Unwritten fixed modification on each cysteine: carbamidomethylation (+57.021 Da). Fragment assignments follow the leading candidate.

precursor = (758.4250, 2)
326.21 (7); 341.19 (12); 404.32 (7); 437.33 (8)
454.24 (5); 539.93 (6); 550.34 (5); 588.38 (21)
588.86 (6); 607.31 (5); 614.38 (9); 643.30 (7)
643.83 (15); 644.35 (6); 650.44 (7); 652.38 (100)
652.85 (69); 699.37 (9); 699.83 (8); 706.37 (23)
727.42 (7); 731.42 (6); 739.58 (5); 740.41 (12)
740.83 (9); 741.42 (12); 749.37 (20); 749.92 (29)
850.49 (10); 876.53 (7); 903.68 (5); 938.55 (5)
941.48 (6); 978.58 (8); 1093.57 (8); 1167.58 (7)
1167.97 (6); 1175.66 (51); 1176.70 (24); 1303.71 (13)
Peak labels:
y4 404.32
y6 +PI 614.38
y7 +L 727.42
y9 +DV 941.48
y10^2 +H 539.93
y11 +P 1175.66
y11^2 588.38
y12 +Q 1303.71
y12^2 652.38
b3 +IVQ 341.19
p-H2O^2 749.37
y11 iso1 1176.70
Sequences that fit:
* IVQPHDVLPIAEGK, 0.99
Molecular formula: C69H114N18O20
Monoisotopic mass: 1514.8457 Da
Intensity explained: 47%
Backbone bonds with an ion: 7 of 13
Organism: Prymnesium parvum
Observed mass: 1514.835 Da
Order taken from the database: I1-V2, D6-V7, P9-I10, A11-K14

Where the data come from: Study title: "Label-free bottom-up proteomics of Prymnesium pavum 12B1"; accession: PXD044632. This one is from Prymnesium parvum. The protease used was trypsin. Which instrument and fragmentation? Orbitrap Fusion and CID. Low-resolution MS/MS; allow 0.5 m/z on fragment masses.